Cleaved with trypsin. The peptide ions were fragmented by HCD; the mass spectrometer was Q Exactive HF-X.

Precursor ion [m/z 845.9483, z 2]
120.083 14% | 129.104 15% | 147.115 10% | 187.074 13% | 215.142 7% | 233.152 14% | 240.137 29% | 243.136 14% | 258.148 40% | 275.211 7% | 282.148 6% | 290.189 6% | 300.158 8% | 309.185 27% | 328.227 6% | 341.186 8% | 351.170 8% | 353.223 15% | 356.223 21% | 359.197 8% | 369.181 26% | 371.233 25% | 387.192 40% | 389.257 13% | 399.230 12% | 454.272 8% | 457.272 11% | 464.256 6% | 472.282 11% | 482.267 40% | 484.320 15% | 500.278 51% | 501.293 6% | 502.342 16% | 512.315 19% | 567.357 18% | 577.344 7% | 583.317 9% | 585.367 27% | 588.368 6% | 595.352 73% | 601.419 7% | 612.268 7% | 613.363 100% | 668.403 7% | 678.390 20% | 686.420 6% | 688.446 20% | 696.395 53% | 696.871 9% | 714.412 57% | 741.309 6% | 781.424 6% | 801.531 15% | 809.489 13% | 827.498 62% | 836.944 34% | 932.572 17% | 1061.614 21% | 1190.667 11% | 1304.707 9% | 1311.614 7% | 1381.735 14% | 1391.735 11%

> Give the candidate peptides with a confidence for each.
1. EGLSNEEMLSVLNKK (prob. 99%)

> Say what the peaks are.
129.10 is y1-H2O, 147.12 is y1, 187.07 is b2, 240.14 is GLS-H2O internal, 258.15 is GLS internal, 275.21 is y2, 282.15 is b3-H2O, 300.16 is b3, 359.20 is a4, 369.18 is b4-H2O, 387.19 is b4, 389.26 is y3, 502.34 is y4, 612.27 is b6-H2O, 688.45 is y6, 741.31 is b7-H2O, 781.42 is y14++, 801.53 is y7, 836.94 is p-H2O++, 932.57 is y8, 1061.61 is y9, 1190.67 is y10, 1304.71 is y11, 1391.74 is y12

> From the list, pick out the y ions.
y1, y2, y3, y4, y6, y7, y8, y9, y10, y11, y12 and y14.

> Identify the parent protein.
Acetate kinase (ackA, A0AB35G0G8, Leuconostoc gelidum), residues 277 to 291.

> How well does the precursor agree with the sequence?
Calculated m/z: 845.9376; error: +12.6 ppm.